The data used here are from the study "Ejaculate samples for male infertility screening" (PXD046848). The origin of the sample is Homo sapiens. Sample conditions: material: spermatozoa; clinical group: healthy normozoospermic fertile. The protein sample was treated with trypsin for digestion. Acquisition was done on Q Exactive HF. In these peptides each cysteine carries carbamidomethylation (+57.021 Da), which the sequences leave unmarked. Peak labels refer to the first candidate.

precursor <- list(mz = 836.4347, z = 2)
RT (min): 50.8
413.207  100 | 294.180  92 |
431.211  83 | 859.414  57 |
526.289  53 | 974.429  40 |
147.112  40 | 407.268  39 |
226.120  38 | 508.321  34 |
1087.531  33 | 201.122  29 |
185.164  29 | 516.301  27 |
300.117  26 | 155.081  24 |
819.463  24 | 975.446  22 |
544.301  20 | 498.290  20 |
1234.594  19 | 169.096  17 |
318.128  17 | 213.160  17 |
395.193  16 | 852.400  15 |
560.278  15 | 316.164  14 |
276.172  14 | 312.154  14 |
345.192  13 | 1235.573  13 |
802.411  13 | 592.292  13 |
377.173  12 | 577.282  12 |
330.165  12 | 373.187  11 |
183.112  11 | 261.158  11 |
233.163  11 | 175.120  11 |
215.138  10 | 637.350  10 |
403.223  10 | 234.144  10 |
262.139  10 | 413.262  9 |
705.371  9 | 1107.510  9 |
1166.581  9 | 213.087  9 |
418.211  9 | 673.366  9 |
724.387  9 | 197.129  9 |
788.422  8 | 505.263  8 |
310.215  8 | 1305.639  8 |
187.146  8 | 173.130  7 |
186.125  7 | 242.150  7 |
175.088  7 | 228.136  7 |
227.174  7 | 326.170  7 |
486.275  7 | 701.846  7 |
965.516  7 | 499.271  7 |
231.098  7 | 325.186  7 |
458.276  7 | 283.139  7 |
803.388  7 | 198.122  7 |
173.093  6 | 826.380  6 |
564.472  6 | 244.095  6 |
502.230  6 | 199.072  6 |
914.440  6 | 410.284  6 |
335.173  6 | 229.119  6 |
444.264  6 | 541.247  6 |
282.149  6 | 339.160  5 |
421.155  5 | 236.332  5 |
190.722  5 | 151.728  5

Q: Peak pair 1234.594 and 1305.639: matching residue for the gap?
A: The observed gap, 71.045, agrees with the residue mass of alanine (A), 71.037.

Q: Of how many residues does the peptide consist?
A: Peptide length = 16 residues.

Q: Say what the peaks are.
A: {"y1": 147.112, "a2": 185.164, "b2": 213.160, "y2": 262.139, "y5": 577.282, "y13(2+)": 701.846, "y8": 859.414, "y10": 1087.531, "y11": 1234.594, "y12": 1305.639}

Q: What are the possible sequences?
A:
- LVGPAFLDGPQSLDDK, confident

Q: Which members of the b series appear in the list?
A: b2.

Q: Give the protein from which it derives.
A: Protein SPATA31F1 (SPATA31F1, Q6ZU69), residues 1283 to 1298.

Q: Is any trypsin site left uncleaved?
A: Zero.